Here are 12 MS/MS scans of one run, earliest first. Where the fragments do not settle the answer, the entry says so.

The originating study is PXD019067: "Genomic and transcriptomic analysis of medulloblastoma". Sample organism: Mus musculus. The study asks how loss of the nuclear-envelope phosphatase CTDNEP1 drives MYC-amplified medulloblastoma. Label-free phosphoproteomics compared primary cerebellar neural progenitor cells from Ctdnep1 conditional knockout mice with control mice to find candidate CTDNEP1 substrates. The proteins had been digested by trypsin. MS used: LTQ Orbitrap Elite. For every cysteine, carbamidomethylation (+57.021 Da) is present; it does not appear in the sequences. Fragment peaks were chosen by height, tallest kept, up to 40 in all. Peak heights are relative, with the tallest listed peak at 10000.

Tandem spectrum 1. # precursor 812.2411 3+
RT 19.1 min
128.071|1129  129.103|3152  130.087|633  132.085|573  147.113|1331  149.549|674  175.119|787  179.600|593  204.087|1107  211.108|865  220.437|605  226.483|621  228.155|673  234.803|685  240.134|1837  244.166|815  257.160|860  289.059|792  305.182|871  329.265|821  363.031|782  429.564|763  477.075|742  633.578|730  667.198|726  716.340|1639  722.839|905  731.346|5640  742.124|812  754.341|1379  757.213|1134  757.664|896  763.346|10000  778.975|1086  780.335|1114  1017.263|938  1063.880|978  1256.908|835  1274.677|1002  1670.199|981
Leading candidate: unknown

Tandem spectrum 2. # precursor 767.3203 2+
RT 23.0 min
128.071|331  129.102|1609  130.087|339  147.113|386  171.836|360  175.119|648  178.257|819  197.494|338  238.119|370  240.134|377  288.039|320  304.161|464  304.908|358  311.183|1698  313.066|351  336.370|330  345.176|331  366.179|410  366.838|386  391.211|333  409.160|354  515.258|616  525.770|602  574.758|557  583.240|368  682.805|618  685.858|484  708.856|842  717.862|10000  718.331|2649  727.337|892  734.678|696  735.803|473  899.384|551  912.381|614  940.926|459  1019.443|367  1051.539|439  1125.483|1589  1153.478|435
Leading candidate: RAT[Phospho]PEPGDDGEPGR
Certainty: about even
Annotated peaks:
175.12	y1
311.18	b3-H3PO4
409.16	b3
515.26	y5
718.33	parent-H3PO4²⁺
899.38	y9
1125.48	y11

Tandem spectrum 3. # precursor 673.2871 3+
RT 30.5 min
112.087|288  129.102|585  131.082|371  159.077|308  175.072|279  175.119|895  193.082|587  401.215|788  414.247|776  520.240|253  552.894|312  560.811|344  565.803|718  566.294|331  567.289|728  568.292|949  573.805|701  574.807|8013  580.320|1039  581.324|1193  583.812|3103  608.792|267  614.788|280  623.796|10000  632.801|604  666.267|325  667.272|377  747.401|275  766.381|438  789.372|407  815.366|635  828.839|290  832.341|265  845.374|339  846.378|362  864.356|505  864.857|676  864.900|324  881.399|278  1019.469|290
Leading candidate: no reliable match

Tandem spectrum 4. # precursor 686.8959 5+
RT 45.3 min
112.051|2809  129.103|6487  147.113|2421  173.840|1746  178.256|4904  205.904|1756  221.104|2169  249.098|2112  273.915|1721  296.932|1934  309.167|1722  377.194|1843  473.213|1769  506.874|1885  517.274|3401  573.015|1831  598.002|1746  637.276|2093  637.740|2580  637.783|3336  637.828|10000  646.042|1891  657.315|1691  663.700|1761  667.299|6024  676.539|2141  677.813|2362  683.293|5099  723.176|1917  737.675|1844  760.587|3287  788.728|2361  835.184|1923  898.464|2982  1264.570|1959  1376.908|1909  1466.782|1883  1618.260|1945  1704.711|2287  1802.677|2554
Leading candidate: unassigned

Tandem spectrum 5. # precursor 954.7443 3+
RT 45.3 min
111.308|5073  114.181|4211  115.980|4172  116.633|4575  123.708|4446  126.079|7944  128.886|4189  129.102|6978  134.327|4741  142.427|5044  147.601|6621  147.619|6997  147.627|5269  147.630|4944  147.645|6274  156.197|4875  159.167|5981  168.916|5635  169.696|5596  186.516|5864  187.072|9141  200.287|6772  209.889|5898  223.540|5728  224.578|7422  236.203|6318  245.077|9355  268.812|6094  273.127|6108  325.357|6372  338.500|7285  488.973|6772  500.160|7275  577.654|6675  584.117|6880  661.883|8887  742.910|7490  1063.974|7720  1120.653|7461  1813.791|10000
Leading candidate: unknown

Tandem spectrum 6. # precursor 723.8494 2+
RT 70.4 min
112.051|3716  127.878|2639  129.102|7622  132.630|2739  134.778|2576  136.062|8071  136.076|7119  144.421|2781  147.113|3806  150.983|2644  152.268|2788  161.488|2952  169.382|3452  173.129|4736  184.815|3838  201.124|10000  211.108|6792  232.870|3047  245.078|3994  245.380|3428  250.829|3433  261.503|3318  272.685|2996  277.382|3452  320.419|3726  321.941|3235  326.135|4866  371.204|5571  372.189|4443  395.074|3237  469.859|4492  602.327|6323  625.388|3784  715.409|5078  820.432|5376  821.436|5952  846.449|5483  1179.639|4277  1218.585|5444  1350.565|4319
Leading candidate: EVDEQMLNVQNK
Certainty: highly likely
Modifications: none | Formula: C59H99N17O23S | Theoretical neutral mass: 1445.6820 Da | Bonds covered: 5 of 11 | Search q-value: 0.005
Annotated peaks:
129.10	y1-H2O
147.11	y1
201.12	a2
211.11	b2-H2O
326.14	b3-H2O
371.20	y3-H2O
372.19	y3-NH3
602.33	y5
715.41	y6
846.45	y7
1218.59	y10

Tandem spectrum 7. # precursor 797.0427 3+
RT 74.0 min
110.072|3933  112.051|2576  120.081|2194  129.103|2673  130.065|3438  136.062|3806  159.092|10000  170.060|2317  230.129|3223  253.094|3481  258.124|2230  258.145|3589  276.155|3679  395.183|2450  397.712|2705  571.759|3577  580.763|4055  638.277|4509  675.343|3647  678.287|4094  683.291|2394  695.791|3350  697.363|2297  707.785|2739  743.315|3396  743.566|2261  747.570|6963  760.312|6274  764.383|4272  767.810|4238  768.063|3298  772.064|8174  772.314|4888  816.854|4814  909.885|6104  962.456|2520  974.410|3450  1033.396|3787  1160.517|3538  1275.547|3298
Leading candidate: none found

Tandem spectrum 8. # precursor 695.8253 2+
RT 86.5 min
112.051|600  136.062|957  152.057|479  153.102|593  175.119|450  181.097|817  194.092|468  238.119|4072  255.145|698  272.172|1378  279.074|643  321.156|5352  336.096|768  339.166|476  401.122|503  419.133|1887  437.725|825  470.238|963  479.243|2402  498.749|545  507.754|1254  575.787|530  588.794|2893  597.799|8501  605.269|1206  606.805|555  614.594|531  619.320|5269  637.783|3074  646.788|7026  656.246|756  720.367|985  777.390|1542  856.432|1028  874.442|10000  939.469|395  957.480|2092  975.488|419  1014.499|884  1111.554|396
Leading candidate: no confident match

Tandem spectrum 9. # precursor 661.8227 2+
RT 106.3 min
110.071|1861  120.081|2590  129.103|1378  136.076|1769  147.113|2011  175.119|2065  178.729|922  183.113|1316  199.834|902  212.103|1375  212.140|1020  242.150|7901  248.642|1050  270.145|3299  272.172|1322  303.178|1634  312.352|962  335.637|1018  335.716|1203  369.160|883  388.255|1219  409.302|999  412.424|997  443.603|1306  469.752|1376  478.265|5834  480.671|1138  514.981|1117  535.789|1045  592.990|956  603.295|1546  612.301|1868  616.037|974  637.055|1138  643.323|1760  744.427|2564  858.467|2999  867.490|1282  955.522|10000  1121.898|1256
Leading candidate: S[Phospho]SLPNGEGLQLK
Certainty: about even
Alternatives: SS[Phospho]LPNGEGLQLK (about even)
Annotated peaks, taking the likeliest candidate:
129.10	y1-H2O
147.11	y1
270.15	b3-H3PO4
388.26	y3
469.75	y9-NH3²⁺
478.27	y9²⁺
744.43	y7
858.47	y8
955.52	y9

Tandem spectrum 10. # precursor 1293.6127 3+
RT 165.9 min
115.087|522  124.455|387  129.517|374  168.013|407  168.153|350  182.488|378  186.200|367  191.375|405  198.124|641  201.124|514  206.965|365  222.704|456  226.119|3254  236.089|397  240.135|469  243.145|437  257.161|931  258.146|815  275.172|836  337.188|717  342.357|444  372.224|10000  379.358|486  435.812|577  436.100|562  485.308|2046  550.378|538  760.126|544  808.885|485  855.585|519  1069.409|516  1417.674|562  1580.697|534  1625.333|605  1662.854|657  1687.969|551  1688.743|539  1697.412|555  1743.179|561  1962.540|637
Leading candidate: not identified

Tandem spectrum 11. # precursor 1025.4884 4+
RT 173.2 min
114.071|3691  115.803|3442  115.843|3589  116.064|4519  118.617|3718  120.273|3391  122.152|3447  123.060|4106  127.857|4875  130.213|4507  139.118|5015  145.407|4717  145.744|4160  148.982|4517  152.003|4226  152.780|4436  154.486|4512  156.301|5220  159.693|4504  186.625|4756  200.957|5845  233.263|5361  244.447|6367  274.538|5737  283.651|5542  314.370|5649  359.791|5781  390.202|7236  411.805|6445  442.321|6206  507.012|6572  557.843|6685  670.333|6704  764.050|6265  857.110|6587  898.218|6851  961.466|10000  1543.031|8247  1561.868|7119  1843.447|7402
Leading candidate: not identified

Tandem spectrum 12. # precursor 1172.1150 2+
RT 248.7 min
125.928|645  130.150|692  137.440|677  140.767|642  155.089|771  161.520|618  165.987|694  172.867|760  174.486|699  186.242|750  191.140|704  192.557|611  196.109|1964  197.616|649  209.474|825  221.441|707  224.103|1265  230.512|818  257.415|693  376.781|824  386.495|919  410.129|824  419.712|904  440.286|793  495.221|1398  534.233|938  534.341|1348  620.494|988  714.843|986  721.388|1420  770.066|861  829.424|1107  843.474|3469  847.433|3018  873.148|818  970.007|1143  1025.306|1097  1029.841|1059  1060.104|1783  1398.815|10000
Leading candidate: GS[Phospho]PPSSGPVVPVLVFPPDLVFR
Certainty: more likely than not
Annotated peaks:
224.10	b3-H3PO4
495.22	b6-H3PO4
534.34	y4
843.47	y7
847.43	b10-H3PO4
1060.10	y20²⁺
1398.82	y12